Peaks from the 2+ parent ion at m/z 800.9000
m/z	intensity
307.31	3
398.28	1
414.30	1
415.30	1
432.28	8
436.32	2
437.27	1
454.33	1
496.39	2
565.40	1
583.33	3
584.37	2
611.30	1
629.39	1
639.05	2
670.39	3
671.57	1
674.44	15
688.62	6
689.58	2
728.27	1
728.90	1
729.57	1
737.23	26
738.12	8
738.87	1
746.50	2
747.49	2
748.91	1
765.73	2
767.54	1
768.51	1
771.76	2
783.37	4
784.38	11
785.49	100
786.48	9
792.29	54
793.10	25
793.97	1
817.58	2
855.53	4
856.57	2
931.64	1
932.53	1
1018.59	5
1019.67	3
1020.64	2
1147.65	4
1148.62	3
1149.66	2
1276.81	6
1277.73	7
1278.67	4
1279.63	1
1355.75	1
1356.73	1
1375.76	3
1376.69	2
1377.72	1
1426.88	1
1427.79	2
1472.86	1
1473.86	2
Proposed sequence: KPVEEYANC[+71.0371]HLAR
Confidence in the match: probable, 90%
Close rivals: nothing close
Molecular formula: C69H109N21O21S | Theoretical neutral mass: 1599.7828 Da | Matched intensity: 39% | Cleavages seen: 10 of 12 | Protein: Serotransferrin (TF, P02787) | Protein's organism: Homo sapiens | Measured neutral mass: 1599.785 Da
Explained peaks:
y4: 496.39
y5: 670.39
y6: 784.38
y7: 855.53
y8: 1018.59
y9: 1147.65
y10: 1276.81
y11: 1375.76
y11(2+): 688.62
y12(2+): 737.23
b5: 583.33
b6: 746.50
b11: 1355.75
b3-H2O: 307.31
precursor-H2O(2+): 792.29
b5 isotope: 584.37
y5 isotope: 671.57
y7 isotope: 856.57
y8 isotope: 1019.67
y9 isotope: 1148.62
b11 isotope: 1356.73
y11 isotope: 1376.69

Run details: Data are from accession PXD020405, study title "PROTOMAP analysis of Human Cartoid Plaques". The biological material was derived from Homo sapiens. Sample conditions: material: carotid atherosclerotic plaque tissue; clinical group: carotid atherosclerosis; method: SDS-PAGE in-gel tryptic digest, label-free LC-MS/MS; fraction: gel band 7. The proteins underwent trypsin digestion. Acquired with CID fragmentation. Expect fragment mass errors of up to 0.5 m/z.